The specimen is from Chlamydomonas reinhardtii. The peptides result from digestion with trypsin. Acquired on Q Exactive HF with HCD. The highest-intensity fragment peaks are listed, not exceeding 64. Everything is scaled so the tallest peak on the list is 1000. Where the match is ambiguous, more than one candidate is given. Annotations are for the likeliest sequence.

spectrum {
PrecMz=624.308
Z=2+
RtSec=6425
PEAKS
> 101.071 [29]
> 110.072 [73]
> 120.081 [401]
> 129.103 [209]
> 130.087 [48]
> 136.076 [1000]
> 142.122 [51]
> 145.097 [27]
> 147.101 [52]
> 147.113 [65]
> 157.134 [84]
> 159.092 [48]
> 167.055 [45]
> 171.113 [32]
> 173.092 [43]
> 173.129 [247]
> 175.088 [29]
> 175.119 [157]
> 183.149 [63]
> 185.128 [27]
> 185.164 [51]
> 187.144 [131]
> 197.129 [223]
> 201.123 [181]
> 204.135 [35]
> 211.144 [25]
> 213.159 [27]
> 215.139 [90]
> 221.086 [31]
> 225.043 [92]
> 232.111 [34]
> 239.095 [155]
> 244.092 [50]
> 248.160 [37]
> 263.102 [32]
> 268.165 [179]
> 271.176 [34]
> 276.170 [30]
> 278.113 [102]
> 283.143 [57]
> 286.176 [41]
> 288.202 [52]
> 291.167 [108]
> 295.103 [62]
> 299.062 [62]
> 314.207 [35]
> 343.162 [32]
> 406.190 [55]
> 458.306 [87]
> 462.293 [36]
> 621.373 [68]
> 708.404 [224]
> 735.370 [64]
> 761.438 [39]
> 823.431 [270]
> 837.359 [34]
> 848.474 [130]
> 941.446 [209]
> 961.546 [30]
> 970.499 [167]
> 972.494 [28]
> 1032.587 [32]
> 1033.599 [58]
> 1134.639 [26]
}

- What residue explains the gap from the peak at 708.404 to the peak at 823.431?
  The separation is 115.027, consistent with aspartate (D) at residue mass 115.027.

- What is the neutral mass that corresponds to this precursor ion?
  1246.601 Da. Working: subtract the proton mass 1.00728 from the m/z, then multiply by 2.

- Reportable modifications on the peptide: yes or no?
  Modifications to report: none.

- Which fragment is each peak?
  y1 175.119, y2 288.202, y4 458.306, y5 621.373, y6 708.404, y7 823.431, y8 970.499, b3 278.113, y2-NH3 271.176, internal-GI 171.113, internal-FD 263.102, imm F 120.081, imm Y 136.076

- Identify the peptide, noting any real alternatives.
    GGYFDSYGIIR (confidence 99%)
Likely also present: ITAISGLETLTK/2 at m/z 623.87, with y1 147.113, b2 215.139, y2 248.160, b3 286.176, y4 462.293, y7 761.438, y8 848.474, y10 1032.587